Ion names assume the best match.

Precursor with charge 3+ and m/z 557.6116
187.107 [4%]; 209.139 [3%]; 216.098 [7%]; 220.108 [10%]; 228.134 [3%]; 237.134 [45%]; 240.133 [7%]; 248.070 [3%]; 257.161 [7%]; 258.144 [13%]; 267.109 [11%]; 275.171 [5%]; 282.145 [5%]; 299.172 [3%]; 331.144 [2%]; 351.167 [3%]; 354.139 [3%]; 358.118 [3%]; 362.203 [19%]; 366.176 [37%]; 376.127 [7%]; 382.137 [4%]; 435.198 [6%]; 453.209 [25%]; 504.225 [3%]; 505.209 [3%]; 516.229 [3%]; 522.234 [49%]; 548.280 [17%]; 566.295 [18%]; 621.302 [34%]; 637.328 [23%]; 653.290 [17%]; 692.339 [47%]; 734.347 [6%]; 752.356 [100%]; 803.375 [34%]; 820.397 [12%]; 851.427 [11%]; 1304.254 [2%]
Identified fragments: 275.171 (y2 +QK) | 362.203 (y3 +S) | 522.234 (y4 +C[Carbamidomethyl]) | 621.302 (y5 +V) | 692.339 (y6 +A) | 820.397 (y7 +Q) | 237.134 (b2 +VH) | 366.176 (b3 +E) | 453.209 (b4 +S) | 566.295 (b5 +L) | 637.328 (b6 +A) | 752.356 (b7 +D) | 851.427 (b8 +V) | 257.161 (y2-18) | 258.144 (y2-17) | 504.225 (y4-18) | 505.209 (y4-17) | 803.375 (y7-17) | 435.198 (b4-18) | 548.280 (b5-18) | 734.347 (b7-18) | 209.139 (a2) | 216.098 (internal SQ) | 228.134 (internal VQ) | 248.070 (internal C[Carbamidomethyl]S) | 267.109 (internal HE) | 299.172 (internal VQA) | 331.144 (internal AVC[Carbamidomethyl]) | 354.139 (internal HES) | 358.118 (internal C[Carbamidomethyl]SQ-18) | 376.127 (internal C[Carbamidomethyl]SQ)
Top candidate: VHESLADVQAVC[Carbamidomethyl]SQK 99%
PTMs: carbamidomethylation on C12
Molecular formula: C69H115N21O25S
Mass error: +2.2 ppm
Backbone bonds with an ion: 12 of 14
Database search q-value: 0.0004
Protein: Ribonuclease pancreatic (RNASE1, P61823)
Species: Bos taurus
Stretches of unproven order: V1-H2, Q14-K15

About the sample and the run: The specimen is from Homo sapiens. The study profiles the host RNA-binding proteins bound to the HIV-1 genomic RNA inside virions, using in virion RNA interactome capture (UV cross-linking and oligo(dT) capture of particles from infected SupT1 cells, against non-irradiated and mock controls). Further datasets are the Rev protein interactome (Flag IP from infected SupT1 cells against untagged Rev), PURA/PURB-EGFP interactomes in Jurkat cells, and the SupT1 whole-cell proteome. Sample conditions: strain: SupT1; material: virion RNA interactome capture eluate (oligo(dT) capture of purified viral particles). The enzyme used for digestion was trypsin. The measurements were made on Q Exactive. Fragment m/z values are singly charged equivalents where a charge could be assigned, and as recorded otherwise.